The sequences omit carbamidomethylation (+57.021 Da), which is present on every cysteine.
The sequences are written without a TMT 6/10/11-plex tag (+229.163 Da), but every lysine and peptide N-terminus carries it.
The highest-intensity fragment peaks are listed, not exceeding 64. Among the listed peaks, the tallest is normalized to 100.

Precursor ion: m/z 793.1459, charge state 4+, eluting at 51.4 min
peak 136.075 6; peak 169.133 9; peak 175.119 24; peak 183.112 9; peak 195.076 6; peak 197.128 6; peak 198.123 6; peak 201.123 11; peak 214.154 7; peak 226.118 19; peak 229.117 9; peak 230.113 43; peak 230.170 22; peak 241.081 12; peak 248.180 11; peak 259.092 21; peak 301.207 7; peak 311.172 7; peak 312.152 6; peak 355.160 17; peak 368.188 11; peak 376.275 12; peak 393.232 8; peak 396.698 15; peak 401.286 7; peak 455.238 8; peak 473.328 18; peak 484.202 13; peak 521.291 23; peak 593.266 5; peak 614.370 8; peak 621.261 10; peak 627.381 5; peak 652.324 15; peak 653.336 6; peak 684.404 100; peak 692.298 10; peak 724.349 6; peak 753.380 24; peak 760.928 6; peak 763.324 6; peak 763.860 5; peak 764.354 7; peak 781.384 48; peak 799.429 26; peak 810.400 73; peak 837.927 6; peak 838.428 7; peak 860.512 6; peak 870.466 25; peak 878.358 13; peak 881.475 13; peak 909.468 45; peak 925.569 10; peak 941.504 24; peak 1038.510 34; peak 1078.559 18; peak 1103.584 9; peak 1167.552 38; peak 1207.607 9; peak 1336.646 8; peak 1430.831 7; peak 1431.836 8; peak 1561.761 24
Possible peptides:
  YQMTGVEEVTQIPQEEHAAN(+0.98)GPELLR: near certain
Calculated monoisotopic mass: 3168.5600 Da
Matched intensity: 77%
Backbone bonds with an ion: 19 of 25
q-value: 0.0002
From protein: Disintegrin and metalloproteinase domain-containing protein 10 (ADAM10, O14672)
Species: Homo sapiens
Stretches of unproven order: M3-T4, V9-Q11, P13-Q14, P22-E23
Peak identities:
immonium Y: 136.075
y1: 175.119
internal VT-18: 183.112
internal PQ-28: 198.123
internal VT: 201.123
internal PQ: 226.118
internal VE: 229.117
internal TQ: 230.113
cleaved tag: 230.170
internal EE-18: 241.081
internal EE: 259.092
internal PQE: 355.160
b1: 393.232
y3: 401.286
internal PQEE: 484.202
b2: 521.291
internal PQEEH: 621.261
y5: 627.381
y6: 684.404
internal PQEEHA: 692.298
y13-17^2+: 724.349
b4: 753.380
y14^2+: 781.384
y7: 799.429
b5: 810.400
y15^2+: 837.927
y15^2+ isotope: 838.428
y8: 870.466
a6: 881.475
b6: 909.468
y9: 941.504
b7: 1038.510
y10: 1078.559
b8: 1167.552
y11: 1207.607
y12: 1336.646
y14: 1561.761

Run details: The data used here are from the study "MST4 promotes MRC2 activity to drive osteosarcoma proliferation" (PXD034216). The sample was sourced from Homo sapiens. Protease for the digest: trypsin. The mass spectrometer used was Orbitrap Fusion, with HCD as the fragmentation method.